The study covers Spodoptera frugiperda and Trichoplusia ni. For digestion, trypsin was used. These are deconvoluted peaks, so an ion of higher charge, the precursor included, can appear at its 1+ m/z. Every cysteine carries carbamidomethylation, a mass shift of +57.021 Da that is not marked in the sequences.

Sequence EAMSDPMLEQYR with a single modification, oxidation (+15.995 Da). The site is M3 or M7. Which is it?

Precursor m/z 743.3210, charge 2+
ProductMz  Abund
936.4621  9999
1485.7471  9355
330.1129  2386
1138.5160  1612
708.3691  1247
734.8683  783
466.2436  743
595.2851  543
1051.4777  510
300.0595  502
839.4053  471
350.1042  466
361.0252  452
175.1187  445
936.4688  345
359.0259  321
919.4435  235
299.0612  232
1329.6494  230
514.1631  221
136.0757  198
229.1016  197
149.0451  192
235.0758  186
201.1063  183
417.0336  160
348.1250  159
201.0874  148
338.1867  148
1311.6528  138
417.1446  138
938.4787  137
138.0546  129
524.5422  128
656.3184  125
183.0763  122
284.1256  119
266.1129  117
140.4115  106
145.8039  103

Answer: M3 (EAM[Oxidation]SDPMLEQYR). What is seen for y_7 at 936.4621, y_8 at 1051.4777 and y_9 at 1138.5160 fits M3 and does not fit M7.

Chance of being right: 99%
Peak annotations:
ion	m/z
y_7	936.4621
b_3-H2O	330.1129
y_9	1138.5160
y_5	708.3691
y_3	466.2436
y_4	595.2851
y_8	1051.4777
y_6	839.4053
int(M[Oxidation]SD)	350.1042
y_1	175.1187
y_7-NH3	919.4435
immonium Y	136.0757
int(PM)	229.1016
int(M[Oxidation]S)	235.0758
int(PM-CO)	201.1063
b_3	348.1250
b_2	201.0874
y_2	338.1867
b_4-H2O	417.1446
b_2-H2O	183.0763
b_3-CH4SO	284.1256